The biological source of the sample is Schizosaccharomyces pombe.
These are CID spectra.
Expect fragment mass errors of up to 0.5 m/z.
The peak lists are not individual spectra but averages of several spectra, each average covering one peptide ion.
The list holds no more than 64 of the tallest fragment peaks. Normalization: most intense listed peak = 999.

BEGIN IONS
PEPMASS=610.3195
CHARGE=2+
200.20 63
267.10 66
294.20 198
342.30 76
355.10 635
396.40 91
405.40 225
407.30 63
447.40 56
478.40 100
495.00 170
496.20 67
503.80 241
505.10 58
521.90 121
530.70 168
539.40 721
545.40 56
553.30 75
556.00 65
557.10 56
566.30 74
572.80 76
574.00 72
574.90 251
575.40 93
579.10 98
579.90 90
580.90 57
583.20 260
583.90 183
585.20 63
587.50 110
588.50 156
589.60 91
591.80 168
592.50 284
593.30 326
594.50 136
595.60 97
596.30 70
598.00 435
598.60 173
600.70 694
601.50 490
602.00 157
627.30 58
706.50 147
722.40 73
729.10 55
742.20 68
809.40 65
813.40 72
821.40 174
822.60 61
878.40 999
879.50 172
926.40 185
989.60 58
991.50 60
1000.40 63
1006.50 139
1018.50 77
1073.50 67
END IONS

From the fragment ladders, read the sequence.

Neutral precursor mass: 1218.624 Da, from m/z 610.3195 at charge 2+.

Here is the y series, read from the C-terminus and starting from water plus a proton (19.018):
y2 294.20: +275.18 = a mass that would fit F + K/Q, or K/Q + M(+15.99)
y3 407.30: +113.10 = L/I
y4 478.40: +71.10 = A
y5 593.30: +114.90 = D
y6 706.50: +113.20 = L/I
y7 821.40: +114.90 = D
y8 878.40: +57.00 = G
y9 1006.50: +128.10 = K/Q
Interval from the last y ion to the full peptide (MH+): 213.13 = a mass that would fit G + R, or N + V

b series, N-terminal end first, starting from the mass of a proton (1.007):
b(n) 342.30: +341.29 = a gap that this step does not resolve
b(n) 627.30: +285.00 = a mass that would fit E + R, or V + W
b(n) 742.20: +114.90 = D
b(n) 813.40: +71.20 = A
b(n) 926.40: +113.00 = L/I
b(n) 1073.50: +147.10 = F
Gap from the last b ion to MH+ - H2O: 128.12 = K/Q

So far the sequence reads [gap 213.13](K/Q)GDLDALF(K/Q), with masses in place of the unread parts. Read L as L or I.

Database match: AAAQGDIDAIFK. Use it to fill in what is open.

213.13 = AAA (calculated 213.111)
The whole peptide comes to 1218.624 Da, against 1218.624 measured.

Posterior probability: 0.99
Peaks accounted for:
- 878.40: y8
- 539.40: y10^2
- 593.30: y5
- 574.90: y11^2
- 503.80: y9^2
- 294.20: y2
- 926.40: b10
- 821.40: y7
- 879.50: y8 isotope
- 706.50: y6
- 1006.50: y9
- 478.40: y4
- 342.30: b4
- 813.40: b9
- 742.20: b8
- 1073.50: b11
- 407.30: y3
- 822.60: y7 isotope
- 627.30: b7